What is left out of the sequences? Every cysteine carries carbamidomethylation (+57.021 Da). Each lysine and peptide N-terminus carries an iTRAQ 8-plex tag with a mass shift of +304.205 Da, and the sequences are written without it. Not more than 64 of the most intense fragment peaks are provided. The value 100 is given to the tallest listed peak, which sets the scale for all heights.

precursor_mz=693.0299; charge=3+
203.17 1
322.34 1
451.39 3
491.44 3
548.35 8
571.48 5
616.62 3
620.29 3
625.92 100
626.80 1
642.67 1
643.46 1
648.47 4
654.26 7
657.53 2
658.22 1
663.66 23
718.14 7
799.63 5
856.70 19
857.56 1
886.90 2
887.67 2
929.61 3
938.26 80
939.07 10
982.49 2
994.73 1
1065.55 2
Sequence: DKENPNQYNYIA, 99%
Calculated mass: 2076.0737 Da | Intensity explained: 43% | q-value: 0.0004 | Neutral mass: 2076.068 Da
Fragment assignments:
982.49	y8
491.44	b3^2
548.35	b4^2
654.26	b6^2
718.14	b7^2
799.63	b8^2
856.70	b9^2
938.26	b10^2

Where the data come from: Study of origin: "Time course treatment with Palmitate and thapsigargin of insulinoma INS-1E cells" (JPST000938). The analysed material came from Rattus rattus. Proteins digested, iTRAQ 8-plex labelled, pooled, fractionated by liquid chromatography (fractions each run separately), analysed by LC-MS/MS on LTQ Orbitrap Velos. The protease used was trypsin. The peptide ions were fragmented by CID; the mass spectrometer was LTQ Orbitrap Velos. Expect fragment mass errors of up to 0.5 m/z.